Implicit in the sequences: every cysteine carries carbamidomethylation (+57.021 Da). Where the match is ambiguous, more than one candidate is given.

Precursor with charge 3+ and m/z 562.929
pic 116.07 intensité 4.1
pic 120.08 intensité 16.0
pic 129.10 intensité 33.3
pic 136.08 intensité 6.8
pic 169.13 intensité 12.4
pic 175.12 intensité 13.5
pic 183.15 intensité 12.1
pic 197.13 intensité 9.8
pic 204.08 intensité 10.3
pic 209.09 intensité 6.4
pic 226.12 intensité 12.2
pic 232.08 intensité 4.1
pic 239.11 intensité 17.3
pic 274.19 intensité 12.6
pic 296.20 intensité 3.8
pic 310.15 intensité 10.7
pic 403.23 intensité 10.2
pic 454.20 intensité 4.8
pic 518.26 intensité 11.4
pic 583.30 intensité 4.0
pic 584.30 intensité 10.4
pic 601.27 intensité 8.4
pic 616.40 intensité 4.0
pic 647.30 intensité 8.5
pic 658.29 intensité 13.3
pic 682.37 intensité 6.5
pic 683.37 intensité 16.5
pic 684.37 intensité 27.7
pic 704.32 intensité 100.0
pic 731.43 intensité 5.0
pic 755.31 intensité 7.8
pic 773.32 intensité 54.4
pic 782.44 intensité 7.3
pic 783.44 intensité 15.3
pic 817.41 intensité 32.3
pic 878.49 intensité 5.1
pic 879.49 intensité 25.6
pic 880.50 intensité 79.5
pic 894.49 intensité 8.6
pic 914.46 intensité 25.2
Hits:
  THASGFGDPLGEDEVR (0.99)
Share of listed intensity explained: 51%; From protein: Histidine ammonia-lyase (hutH, A0AAE6M7T2); Protein positions: 82-97
Ion assignments: 175.12 [y1], 274.19 [y2], 403.23 [y3], 518.26 [y4], 647.30 [y5], 704.32 [y6], 817.41 [y7], 914.46 [y8], 239.11 [b2], 310.15 [b3], 454.20 [b5], 601.27 [b6], 658.29 [b7], 773.32 [b8], 755.31 [b8-18], 120.08 [imm. F]

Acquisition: Sample details: organism: Treponema phagedenis; material: cell pellet. For digestion, trypsin was used. Recorded on Q Exactive.